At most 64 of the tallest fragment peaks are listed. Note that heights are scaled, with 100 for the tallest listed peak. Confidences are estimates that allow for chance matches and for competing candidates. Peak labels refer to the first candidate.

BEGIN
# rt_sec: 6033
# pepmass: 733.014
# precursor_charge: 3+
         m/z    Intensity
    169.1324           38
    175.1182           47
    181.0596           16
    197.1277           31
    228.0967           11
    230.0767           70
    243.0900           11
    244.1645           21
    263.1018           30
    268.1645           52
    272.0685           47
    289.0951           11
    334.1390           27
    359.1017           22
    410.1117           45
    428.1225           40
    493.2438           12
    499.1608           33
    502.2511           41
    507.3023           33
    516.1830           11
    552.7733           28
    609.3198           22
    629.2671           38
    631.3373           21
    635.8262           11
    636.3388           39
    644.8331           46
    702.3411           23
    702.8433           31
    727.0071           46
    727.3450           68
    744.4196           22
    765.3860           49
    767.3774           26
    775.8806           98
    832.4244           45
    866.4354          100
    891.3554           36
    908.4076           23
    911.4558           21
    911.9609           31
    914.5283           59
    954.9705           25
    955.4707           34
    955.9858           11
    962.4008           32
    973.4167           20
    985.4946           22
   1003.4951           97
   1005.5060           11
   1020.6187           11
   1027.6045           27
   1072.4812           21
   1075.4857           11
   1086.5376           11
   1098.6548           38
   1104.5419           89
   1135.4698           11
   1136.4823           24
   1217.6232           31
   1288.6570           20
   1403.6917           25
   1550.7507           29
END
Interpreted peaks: 175.1182 -> y1 +R | 507.3023 -> y4 +GFK | 636.3388 -> y5 +E | 765.3860 -> y6 +E | 866.4354 -> y7 +T | 1003.4951 -> y8 +H | 502.2511 -> y8^2+ | 1104.5419 -> y9 +T | 552.7733 -> y9^2+ | 1217.6232 -> y10 +L | 609.3198 -> y10^2+ | 1288.6570 -> y11 +A | 644.8331 -> y11^2+ | 1403.6917 -> y12 +D | 702.3411 -> y12^2+ | 1550.7507 -> y13 +F | 775.8806 -> y13^2+ | 832.4244 -> y14^2+ +I | 911.4558 -> y16^2+ +SA | 954.9705 -> y17^2+ +S | 289.0951 -> b2 +QC(cam) | 985.4946 -> y8-H2O | 493.2438 -> y8-H2O^2+ | 1086.5376 -> y9-H2O | 635.8262 -> y11-H2O^2+ | 767.3774 -> y13-NH3^2+ | 272.0685 -> b2-NH3 | 359.1017 -> b3-NH3 | 516.1830 -> b5-H2O | 629.2671 -> b6-H2O | 891.3554 -> b8-H2O | 962.4008 -> b9-H2O | 1075.4857 -> b10-H2O | 727.0071 -> prec-H2O^3+ | 727.3450 -> prec-NH3^3+ | 263.1018 -> int FD | 334.1390 -> int FDA | 702.8433 -> y12^2+ isotope | 911.9609 -> y16^2+ isotope | 955.4707 -> y17^2+ isotope
Candidate: QC(cam)SSAIFDALTHTEEGFKR - very high, 99%
Formula: C94H145N27O32S
Theoretical neutral mass: 2196.0270 Da
Matched intensity: 69%
Likely interfering peptide: AVPVALGLISVSNPK, charge 2, m/z 732.94; its peaks: 244.1645 -> y2 | 268.1645 -> b3 | 631.3373 -> y6 | 744.4196 -> y7 | 914.5283 -> y9 | 1027.6045 -> y10 | 1098.6548 -> y11

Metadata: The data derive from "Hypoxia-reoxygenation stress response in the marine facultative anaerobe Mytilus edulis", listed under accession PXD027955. Biological source: Mytilus edulis. Sample conditions: material: digestive gland mitochondria; extract: phosphoprotein enrichment; treatment: normoxic control. Protein cleavage by trypsin. What were the spectra measured on? Q Exactive.